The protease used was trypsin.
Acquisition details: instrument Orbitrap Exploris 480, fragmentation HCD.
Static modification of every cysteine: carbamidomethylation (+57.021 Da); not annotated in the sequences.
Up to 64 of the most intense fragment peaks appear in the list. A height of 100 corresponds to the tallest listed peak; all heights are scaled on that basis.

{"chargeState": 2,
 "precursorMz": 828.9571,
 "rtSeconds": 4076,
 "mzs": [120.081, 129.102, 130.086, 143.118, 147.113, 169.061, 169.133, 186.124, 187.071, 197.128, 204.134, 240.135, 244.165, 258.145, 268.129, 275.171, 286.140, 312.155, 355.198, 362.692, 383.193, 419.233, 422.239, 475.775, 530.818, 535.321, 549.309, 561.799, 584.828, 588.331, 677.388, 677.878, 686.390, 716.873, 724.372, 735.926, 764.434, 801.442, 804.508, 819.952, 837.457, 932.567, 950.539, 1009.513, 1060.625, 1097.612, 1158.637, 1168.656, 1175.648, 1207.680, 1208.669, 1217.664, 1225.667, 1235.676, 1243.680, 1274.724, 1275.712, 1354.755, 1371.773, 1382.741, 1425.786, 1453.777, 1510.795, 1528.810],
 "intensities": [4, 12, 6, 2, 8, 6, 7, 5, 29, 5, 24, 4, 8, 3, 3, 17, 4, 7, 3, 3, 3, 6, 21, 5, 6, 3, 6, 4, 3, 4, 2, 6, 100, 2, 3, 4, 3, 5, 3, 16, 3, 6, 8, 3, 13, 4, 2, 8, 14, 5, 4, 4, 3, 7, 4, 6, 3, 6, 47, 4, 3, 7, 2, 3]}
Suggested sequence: EGVPVDQQRLIFAGK [99%]
Error: +0.1 ppm
Bonds covered: 14 of 14
Order not fixed by the main ion series: none
Identified fragments:
mz,ion
120.081,imm(F)
129.102,y1-H2O
130.086,y1-NH3
147.113,y1
169.061,b2-H2O
169.133,internal VP-CO
186.124,y2-H2O
187.071,b2
197.128,internal VP
204.134,y2
258.145,a3
268.129,b3-H2O
275.171,y3
286.140,b3
312.155,internal PVD
355.198,a4
383.193,b4
422.239,y4
530.818,y9²⁺
535.321,y5
561.799,b10²⁺
588.331,y10²⁺
677.388,y12-H2O²⁺
677.878,y12-NH3²⁺
686.390,y12²⁺
724.372,internal PVDQQR
735.926,y13²⁺
764.434,y14²⁺
804.508,y7
819.952,precursor-H2O²⁺
932.567,y8
1009.513,b9
1060.625,y9
1175.648,y10
1207.680,a11
1217.664,b11-H2O
1235.676,b11
1274.724,y11
1354.755,y12-NH3
1371.773,y12
1382.741,b12
1425.786,a13
1453.777,b13
1510.795,b14